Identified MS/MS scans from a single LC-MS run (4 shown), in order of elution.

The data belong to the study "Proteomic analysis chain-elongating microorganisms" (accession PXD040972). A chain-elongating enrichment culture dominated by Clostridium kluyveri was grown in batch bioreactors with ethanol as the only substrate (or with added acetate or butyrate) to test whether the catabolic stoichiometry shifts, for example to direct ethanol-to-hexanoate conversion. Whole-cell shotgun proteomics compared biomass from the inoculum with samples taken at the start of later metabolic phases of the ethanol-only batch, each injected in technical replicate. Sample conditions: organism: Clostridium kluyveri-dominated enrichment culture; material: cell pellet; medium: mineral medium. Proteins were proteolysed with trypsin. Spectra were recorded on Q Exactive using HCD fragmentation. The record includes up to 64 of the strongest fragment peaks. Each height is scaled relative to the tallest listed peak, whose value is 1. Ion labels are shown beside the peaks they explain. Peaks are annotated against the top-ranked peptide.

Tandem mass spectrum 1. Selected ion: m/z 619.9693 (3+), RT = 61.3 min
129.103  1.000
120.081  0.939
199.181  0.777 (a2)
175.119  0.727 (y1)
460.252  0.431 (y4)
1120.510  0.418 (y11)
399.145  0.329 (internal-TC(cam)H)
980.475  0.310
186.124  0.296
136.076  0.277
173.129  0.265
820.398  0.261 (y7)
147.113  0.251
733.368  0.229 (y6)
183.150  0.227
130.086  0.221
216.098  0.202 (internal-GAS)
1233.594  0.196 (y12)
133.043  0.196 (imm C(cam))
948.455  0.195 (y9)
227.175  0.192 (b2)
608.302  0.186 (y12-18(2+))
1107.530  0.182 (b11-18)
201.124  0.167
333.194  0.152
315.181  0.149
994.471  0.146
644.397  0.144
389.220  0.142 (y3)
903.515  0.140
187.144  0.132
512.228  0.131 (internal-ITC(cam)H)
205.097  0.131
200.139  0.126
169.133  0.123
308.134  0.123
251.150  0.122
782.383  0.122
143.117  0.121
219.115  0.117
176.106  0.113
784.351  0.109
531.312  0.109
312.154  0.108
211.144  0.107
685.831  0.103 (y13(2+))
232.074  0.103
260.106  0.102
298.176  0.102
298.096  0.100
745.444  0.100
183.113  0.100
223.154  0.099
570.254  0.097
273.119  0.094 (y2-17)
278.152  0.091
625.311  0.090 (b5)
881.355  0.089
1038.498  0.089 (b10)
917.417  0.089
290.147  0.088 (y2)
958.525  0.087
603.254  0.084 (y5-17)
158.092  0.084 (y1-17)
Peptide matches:
* IITC(cam)HLGN(deam)GASIC(cam)AVDR, 98%
Mods: carbamidomethylation on C4, deamidation on N8 and carbamidomethylation on C13 | Theoretical neutral mass: 1856.8873 Da | Stretches of unproven order: T3-C4, G7-N8, G9-A10, I12-C13

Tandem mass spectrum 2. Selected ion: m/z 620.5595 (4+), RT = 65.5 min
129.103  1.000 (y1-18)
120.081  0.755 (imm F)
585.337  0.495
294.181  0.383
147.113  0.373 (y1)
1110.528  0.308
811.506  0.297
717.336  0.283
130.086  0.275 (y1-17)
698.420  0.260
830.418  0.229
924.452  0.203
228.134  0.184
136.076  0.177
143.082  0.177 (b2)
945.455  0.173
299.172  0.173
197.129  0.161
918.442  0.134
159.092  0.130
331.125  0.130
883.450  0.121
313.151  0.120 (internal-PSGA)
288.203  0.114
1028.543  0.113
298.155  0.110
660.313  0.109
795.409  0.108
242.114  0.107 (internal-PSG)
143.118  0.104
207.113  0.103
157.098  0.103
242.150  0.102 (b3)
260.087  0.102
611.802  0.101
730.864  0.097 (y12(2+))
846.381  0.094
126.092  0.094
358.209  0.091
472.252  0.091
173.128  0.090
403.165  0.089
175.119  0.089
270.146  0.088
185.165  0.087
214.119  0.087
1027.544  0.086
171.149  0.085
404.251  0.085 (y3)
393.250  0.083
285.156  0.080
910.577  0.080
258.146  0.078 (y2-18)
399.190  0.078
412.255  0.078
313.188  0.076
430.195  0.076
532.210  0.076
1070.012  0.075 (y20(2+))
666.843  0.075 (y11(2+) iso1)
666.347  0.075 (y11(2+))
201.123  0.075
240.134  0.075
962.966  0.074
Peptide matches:
* AAVPSGASTGAFEAVELRDEDKEK via the M+2 peak, 90%
Mods: none | Theoretical neutral mass: 2476.2082 Da | Stretches of unproven order: S5-F12, A14-D21, K22-E23

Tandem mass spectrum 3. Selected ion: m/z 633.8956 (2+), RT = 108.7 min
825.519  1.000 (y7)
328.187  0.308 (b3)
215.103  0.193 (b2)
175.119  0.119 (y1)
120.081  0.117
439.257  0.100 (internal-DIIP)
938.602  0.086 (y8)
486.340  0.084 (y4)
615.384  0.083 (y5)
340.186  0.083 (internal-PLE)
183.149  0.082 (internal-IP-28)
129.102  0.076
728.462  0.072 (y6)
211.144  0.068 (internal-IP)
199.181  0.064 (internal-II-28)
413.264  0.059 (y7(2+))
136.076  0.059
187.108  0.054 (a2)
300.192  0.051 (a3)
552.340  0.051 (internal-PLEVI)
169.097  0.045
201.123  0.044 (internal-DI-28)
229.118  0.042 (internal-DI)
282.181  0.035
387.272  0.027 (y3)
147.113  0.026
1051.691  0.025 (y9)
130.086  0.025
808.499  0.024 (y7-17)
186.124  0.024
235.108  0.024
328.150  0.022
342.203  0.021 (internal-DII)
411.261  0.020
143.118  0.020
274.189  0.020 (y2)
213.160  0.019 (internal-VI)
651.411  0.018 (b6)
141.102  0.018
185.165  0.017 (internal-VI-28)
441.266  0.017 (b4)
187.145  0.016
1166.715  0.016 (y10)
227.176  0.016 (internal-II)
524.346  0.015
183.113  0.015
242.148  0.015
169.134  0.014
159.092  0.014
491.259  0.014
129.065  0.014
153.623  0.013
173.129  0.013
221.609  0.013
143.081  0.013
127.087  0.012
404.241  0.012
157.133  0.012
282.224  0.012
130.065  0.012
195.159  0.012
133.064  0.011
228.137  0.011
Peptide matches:
* VDIIPLEVIVR via the M+1 peak, 99%
Mods: none | Theoretical neutral mass: 1264.7755 Da | Stretches of unproven order: none

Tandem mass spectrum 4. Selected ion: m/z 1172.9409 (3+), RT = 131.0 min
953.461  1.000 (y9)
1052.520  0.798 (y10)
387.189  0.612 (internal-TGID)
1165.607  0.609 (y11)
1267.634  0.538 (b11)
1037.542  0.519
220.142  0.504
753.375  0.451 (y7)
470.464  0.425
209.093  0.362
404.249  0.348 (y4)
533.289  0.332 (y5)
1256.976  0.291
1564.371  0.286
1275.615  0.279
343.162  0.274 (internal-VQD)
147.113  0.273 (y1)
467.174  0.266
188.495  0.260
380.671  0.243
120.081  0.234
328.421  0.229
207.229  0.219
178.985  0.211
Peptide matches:
* IQVEHTVTEMVTGIDLVQDQILVAEGYELGSK via the M+2 peak, 85%
Mods: none | Theoretical neutral mass: 3513.7913 Da | Stretches of unproven order: I1-V11, T12-I21, A24-E25, G26-Y27, L29-S31